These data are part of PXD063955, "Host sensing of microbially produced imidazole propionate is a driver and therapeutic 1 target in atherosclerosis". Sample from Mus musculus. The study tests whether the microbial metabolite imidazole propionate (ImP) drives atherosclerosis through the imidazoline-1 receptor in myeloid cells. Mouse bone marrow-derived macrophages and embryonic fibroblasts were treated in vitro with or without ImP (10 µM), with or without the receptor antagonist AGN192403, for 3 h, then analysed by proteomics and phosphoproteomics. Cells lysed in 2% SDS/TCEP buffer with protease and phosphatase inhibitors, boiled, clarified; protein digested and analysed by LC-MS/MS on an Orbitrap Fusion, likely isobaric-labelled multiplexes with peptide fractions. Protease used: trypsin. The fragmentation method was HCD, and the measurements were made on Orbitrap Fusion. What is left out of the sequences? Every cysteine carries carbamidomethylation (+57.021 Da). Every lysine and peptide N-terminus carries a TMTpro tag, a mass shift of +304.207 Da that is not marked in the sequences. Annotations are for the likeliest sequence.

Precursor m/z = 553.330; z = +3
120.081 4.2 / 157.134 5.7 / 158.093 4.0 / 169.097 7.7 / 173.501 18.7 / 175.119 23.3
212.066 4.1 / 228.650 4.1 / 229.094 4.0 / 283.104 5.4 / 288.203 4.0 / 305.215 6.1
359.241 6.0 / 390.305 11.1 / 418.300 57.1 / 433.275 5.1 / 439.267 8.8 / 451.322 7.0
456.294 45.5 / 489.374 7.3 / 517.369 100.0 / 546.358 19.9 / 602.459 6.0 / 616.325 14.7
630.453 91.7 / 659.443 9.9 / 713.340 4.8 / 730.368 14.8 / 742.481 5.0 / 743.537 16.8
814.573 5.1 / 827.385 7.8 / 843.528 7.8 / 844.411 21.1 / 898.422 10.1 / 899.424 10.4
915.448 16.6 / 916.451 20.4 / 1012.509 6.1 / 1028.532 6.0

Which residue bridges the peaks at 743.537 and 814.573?
Gap: 71.036 | Match: alanine (A) | Residue mass: 71.037

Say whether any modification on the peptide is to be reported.
None.

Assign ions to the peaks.
* 175.119 = y1 +R
* 288.203 = y2 +L
* 359.241 = y3 +A
* 456.294 = y4 +P
* 228.650 = y4^2+
* 616.325 = y5 +C
* 730.368 = y6 +N
* 844.411 = y7 +N
* 915.448 = y8 +A
* 1028.532 = y9 +L
* 418.300 = b1 +L
* 517.369 = b2 +V
* 630.453 = b3 +I
* 743.537 = b4 +L
* 814.573 = b5 +A
* 158.093 = y1-17
* 439.267 = y4-17
* 713.340 = y6-17
* 827.385 = y7-17
* 898.422 = y8-17
* 390.305 = a1
* 489.374 = a2
* 602.459 = a3
* 169.097 = PA internal
* 229.094 = NN internal
* 305.215 = whole tag
* 899.424 = y8-17 isotope

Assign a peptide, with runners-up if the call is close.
{"LVILANNCPALR": "99%"}

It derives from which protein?
Large ribosomal subunit protein eL30 (Rpl30, P62889), residues 45 to 56.